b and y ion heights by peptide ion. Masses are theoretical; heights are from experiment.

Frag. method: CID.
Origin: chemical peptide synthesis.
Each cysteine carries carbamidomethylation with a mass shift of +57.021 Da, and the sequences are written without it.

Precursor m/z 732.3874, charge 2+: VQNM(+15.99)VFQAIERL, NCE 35
- pico m/z 228.134, int. 3 <b2>
- pico m/z 288.203, int. 12 <y2>
- pico m/z 342.177, int. 3 <b3>
- pico m/z 417.246, int. 21 <y3>
- pico m/z 438.751, int. 1 <y7^2+>
- pico m/z 488.285, int. 2 <y8^2+>
- pico m/z 489.213, int. 5 <b4>
- pico m/z 530.330, int. 22 <y4>
- pico m/z 561.802, int. 2 <y9^2+>
- pico m/z 588.281, int. 15 <b5>
- pico m/z 601.367, int. 49 <y5>
- pico m/z 618.824, int. 16 <y10^2+>
- pico m/z 666.840, int. 100 <b11^2+>
- pico m/z 682.853, int. 20 <y11^2+>
- pico m/z 735.349, int. 2 <b6>
- pico m/z 863.408, int. 9 <b7>
- pico m/z 876.494, int. 38 <y7>
- pico m/z 934.445, int. 9 <b8>
- pico m/z 975.562, int. 16 <y8>
- pico m/z 1047.529, int. 18 <b9>
- pico m/z 1122.598, int. 7 <y9>
- pico m/z 1176.572, int. 9 <b10>
- pico m/z 1236.641, int. 29 <y10>

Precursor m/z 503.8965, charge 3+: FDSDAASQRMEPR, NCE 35
- pico m/z 175.119, int. 1 <y1>
- pico m/z 263.103, int. 23 <b2>
- pico m/z 272.172, int. 11 <y2>
- pico m/z 350.135, int. 3 <b3>
- pico m/z 408.711, int. 2 <y6^2+>
- pico m/z 452.227, int. 9 <y7^2+>
- pico m/z 465.162, int. 3 <b4>
- pico m/z 487.745, int. 14 <y8^2+>
- pico m/z 523.264, int. 31 <y9^2+>
- pico m/z 532.255, int. 1 <y4>
- pico m/z 536.199, int. 2 <b5>
- pico m/z 580.777, int. 11 <y10^2+>
- pico m/z 607.236, int. 2 <b6>
- pico m/z 619.759, int. 6 <b11^2+>
- pico m/z 624.294, int. 100 <y11^2+>
- pico m/z 681.807, int. 35 <y12^2+>
- pico m/z 822.326, int. 2 <b8>

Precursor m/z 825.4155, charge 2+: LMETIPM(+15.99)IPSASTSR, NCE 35
- pico m/z 374.174, int. 2 <b3>
- pico m/z 475.222, int. 4 <b4>
- pico m/z 531.766, int. 5 <y10^2+>
- pico m/z 588.306, int. 16 <b5>
- pico m/z 703.353, int. 2 <y13^2+>
- pico m/z 705.353, int. 13 <y7>
- pico m/z 768.873, int. 1 <y14^2+>
- pico m/z 945.478, int. 4 <b8>
- pico m/z 1062.525, int. 100 <y10>
- pico m/z 1175.609, int. 2 <y11>
- pico m/z 1276.657, int. 2 <y12>

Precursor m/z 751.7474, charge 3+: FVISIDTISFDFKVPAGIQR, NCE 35
- pico m/z 247.144, int. 6 <b2>
- pico m/z 321.190, int. 3 <y6^2+>
- pico m/z 360.228, int. 3 <b3>
- pico m/z 447.260, int. 2 <b4>
- pico m/z 508.306, int. 2 <y9^2+>
- pico m/z 544.320, int. 1 <y5>
- pico m/z 560.344, int. 2 <b5>
- pico m/z 565.819, int. 2 <y10^2+>
- pico m/z 639.354, int. 5 <y11^2+>
- pico m/z 641.373, int. 18 <y6>
- pico m/z 682.870, int. 12 <y12^2+>
- pico m/z 739.412, int. 4 <y13^2+>
- pico m/z 740.441, int. 4 <y7>
- pico m/z 776.419, int. 1 <b7>
- pico m/z 789.936, int. 7 <y14^2+>
- pico m/z 806.935, int. 4 <b14^2+>
- pico m/z 847.449, int. 35 <y15^2+>
- pico m/z 889.503, int. 2 <b8>
- pico m/z 890.980, int. 1 <b16^2+>
- pico m/z 903.991, int. 15 <y16^2+>
- pico m/z 947.507, int. 55 <y17^2+>
- pico m/z 976.535, int. 1 <b9>
- pico m/z 1004.049, int. 100 <y18^2+>
- pico m/z 1015.605, int. 1 <y9>
- pico m/z 1053.583, int. 3 <y19^2+>

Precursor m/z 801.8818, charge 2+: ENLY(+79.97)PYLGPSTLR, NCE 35
- pico m/z 357.177, int. 7 <b3>
- pico m/z 502.282, int. 2 <y9^2+>
- pico m/z 573.336, int. 9 <y5>
- pico m/z 600.207, int. 19 <b4>
- pico m/z 623.797, int. 8 <y10^2+>
- pico m/z 630.357, int. 42 <y6>
- pico m/z 680.339, int. 11 <y11^2+>
- pico m/z 737.361, int. 2 <y12^2+>
- pico m/z 743.441, int. 9 <y7>
- pico m/z 860.323, int. 2 <b6>
- pico m/z 906.504, int. 2 <y8>
- pico m/z 973.407, int. 12 <b7>
- pico m/z 1003.557, int. 100 <y9>
- pico m/z 1030.428, int. 3 <b8>
- pico m/z 1246.587, int. 7 <y10>
- pico m/z 1359.671, int. 2 <y11>

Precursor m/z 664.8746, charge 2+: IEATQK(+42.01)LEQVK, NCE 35
- pico m/z 243.134, int. 34 <b2>
- pico m/z 246.181, int. 13 <y2>
- pico m/z 314.171, int. 16 <b3>
- pico m/z 357.195, int. 11 <b6^2+>
- pico m/z 374.240, int. 25 <y3>
- pico m/z 413.737, int. 1 <b7^2+>
- pico m/z 415.219, int. 9 <b4>
- pico m/z 457.769, int. 7 <y7^2+>
- pico m/z 503.282, int. 78 <y4>
- pico m/z 508.293, int. 13 <y8^2+>
- pico m/z 542.288, int. 2 <b9^2+>
- pico m/z 543.277, int. 11 <b5>
- pico m/z 543.811, int. 55 <y9^2+>
- pico m/z 591.822, int. 2 <b10^2+>
- pico m/z 608.333, int. 12 <y10^2+>
- pico m/z 616.366, int. 64 <y5>
- pico m/z 713.383, int. 24 <b6>
- pico m/z 786.472, int. 63 <y6>
- pico m/z 826.467, int. 37 <b7>
- pico m/z 914.531, int. 43 <y7>
- pico m/z 955.509, int. 28 <b8>
- pico m/z 1015.578, int. 55 <y8>
- pico m/z 1083.568, int. 26 <b9>
- pico m/z 1086.615, int. 100 <y9>
- pico m/z 1182.636, int. 74 <b10>
- pico m/z 1215.658, int. 4 <y10>

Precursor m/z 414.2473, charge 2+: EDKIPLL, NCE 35
- pico m/z 132.102, int. 55 <y1>
- pico m/z 245.186, int. 9 <y2>
- pico m/z 342.239, int. 100 <y3>
- pico m/z 348.700, int. 8 <b6^2+>
- pico m/z 373.172, int. 2 <b3>
- pico m/z 486.256, int. 9 <b4>
- pico m/z 583.309, int. 6 <b5>
- pico m/z 696.393, int. 19 <b6>

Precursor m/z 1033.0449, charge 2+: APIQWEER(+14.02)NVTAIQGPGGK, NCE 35
- pico m/z 358.208, int. 20 <y4>
- pico m/z 410.240, int. 1 <b4>
- pico m/z 414.732, int. 1 <y9^2+>
- pico m/z 415.230, int. 42 <y5>
- pico m/z 543.289, int. 18 <y6>
- pico m/z 569.786, int. 3 <b9^2+>
- pico m/z 596.319, int. 2 <b5>
- pico m/z 619.320, int. 1 <b10^2+>
- pico m/z 656.373, int. 35 <y7>
- pico m/z 669.844, int. 4 <b11^2+>
- pico m/z 670.868, int. 5 <y13^2+>
- pico m/z 705.362, int. 3 <b12^2+>
- pico m/z 725.362, int. 5 <b6>
- pico m/z 727.410, int. 19 <y8>
- pico m/z 735.389, int. 2 <y14^2+>
- pico m/z 761.904, int. 1 <b13^2+>
- pico m/z 825.934, int. 2 <b14^2+>
- pico m/z 828.457, int. 43 <y9>
- pico m/z 854.404, int. 15 <b7>
- pico m/z 892.458, int. 10 <y16^2+>
- pico m/z 927.526, int. 9 <y10>
- pico m/z 931.481, int. 3 <b17^2+>
- pico m/z 949.000, int. 9 <y17^2+>
- pico m/z 959.992, int. 6 <b18^2+>
- pico m/z 997.526, int. 14 <y18^2+>
- pico m/z 1024.521, int. 91 <b8>
- pico m/z 1041.569, int. 6 <y11>
- pico m/z 1138.564, int. 8 <b9>
- pico m/z 1211.686, int. 22 <y12>
- pico m/z 1237.632, int. 32 <b10>
- pico m/z 1338.680, int. 28 <b11>
- pico m/z 1340.728, int. 14 <y13>
- pico m/z 1409.717, int. 50 <b12>
- pico m/z 1469.771, int. 7 <y14>
- pico m/z 1522.801, int. 100 <b13>
- pico m/z 1650.860, int. 69 <b14>
- pico m/z 1655.850, int. 7 <y15>
- pico m/z 1707.881, int. 35 <b15>
- pico m/z 1783.909, int. 3 <y16>
- pico m/z 1861.956, int. 3 <b17>
- pico m/z 1918.977, int. 1 <b18>

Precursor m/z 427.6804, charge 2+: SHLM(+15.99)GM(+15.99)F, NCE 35
- pico m/z 166.086, int. 50 <y1>
- pico m/z 225.098, int. 4 <b2>
- pico m/z 313.122, int. 19 <y2>
- pico m/z 338.182, int. 3 <b3>
- pico m/z 345.141, int. 79 <b6^2+>
- pico m/z 370.143, int. 15 <y3>
- pico m/z 384.164, int. 1 <y6^2+>
- pico m/z 485.218, int. 22 <b4>
- pico m/z 517.179, int. 3 <y4>
- pico m/z 542.239, int. 7 <b5>
- pico m/z 630.263, int. 4 <y5>
- pico m/z 689.275, int. 100 <b6>

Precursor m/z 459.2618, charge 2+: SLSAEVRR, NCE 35
- pico m/z 175.119, int. 61 <y1>
- pico m/z 201.123, int. 55 <b2>
- pico m/z 280.169, int. 3 <y4^2+>
- pico m/z 288.155, int. 20 <b3>
- pico m/z 315.688, int. 22 <y5^2+>
- pico m/z 331.220, int. 5 <y2>
- pico m/z 359.193, int. 100 <b4>
- pico m/z 372.206, int. 2 <b7^2+>
- pico m/z 415.746, int. 15 <y7^2+>
- pico m/z 430.288, int. 88 <y3>
- pico m/z 488.235, int. 15 <b5>
- pico m/z 559.331, int. 18 <y4>
- pico m/z 587.304, int. 5 <b6>
- pico m/z 630.368, int. 19 <y5>
- pico m/z 717.400, int. 30 <y6>
- pico m/z 743.405, int. 89 <b7>
- pico m/z 830.484, int. 2 <y7>